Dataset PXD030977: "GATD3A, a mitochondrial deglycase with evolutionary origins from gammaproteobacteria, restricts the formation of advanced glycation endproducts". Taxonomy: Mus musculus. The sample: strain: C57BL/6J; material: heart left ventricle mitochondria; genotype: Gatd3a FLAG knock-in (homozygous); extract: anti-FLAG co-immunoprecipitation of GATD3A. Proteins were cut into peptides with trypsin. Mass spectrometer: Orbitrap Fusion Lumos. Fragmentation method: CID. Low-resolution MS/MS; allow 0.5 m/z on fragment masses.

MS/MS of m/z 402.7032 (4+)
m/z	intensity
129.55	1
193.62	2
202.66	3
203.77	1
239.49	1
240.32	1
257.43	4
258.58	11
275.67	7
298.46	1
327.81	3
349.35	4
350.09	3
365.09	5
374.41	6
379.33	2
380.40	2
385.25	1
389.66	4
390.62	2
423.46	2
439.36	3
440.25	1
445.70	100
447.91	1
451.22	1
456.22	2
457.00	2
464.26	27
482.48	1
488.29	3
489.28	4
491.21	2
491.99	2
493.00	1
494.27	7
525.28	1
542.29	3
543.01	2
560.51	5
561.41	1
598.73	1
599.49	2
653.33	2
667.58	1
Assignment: HC(+57.02)VKGVTEAHVDQK
Estimated confidence: 0.99
Formula: C67H110N22O22S | Precursor mass error: -3.0 ppm | Matched intensity: 63% | Bond coverage: 3 of 13 | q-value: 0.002 | Protein match: Glutamine amidotransferase-like class 1 domain-containing protein 3, mitochondrial (Gatd3, Q9D172) | Residues: 218-231 | Precursor neutral mass: 1606.784 Da
Annotated peaks:
mz,ion
275.67,y2
464.26,y8 2+
560.51,b10 2+
445.70,b12 3+
257.43,y2-H2O
258.58,y2-NH3